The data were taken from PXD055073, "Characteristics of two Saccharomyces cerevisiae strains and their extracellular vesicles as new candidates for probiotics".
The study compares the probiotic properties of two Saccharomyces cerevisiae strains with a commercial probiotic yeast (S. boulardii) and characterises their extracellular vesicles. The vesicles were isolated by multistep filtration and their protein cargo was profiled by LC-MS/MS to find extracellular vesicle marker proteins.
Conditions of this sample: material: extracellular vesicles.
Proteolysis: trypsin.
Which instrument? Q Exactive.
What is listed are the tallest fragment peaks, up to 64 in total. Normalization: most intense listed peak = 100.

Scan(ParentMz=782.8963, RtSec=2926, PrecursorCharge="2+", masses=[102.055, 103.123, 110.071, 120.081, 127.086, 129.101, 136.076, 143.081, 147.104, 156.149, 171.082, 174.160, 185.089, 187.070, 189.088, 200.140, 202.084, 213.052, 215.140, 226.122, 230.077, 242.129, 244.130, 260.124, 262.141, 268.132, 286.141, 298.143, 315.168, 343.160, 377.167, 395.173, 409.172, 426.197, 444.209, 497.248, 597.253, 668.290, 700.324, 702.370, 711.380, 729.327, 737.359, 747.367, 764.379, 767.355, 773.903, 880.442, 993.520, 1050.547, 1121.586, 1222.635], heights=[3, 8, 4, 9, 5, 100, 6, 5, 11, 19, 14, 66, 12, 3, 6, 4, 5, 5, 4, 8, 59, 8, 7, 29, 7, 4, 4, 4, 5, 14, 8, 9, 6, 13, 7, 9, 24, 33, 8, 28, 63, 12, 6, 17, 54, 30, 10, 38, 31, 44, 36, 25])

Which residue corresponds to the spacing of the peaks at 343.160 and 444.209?
With a residue mass of 101.048, threonine (T) matches the gap of 101.049.

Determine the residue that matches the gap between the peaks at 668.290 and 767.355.
Gap: 99.065 | Match: valine (V) | Residue mass: 99.068

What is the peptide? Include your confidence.
DNLTAGIIVAGYDDK [confident, 99%]

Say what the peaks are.
262.141: y2 | 377.167: y3 | 597.253: y5 | 668.290: y6 | 767.355: y7 | 880.442: y8 | 993.520: y9 | 1050.547: y10 | 1121.586: y11 | 1222.635: y12 | 230.077: b2 | 343.160: b3 | 444.209: b4 | 129.101: y1-H2O | 244.130: y2-H2O | 213.052: b2-NH3 | 426.197: b4-H2O | 202.084: a2 | 315.168: a3 | 215.140: internal LT | 136.076: imm Y

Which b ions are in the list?
b2, b3 and b4.

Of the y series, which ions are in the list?
y2, y3, y5, y6, y7, y8, y9, y10, y11 and y12.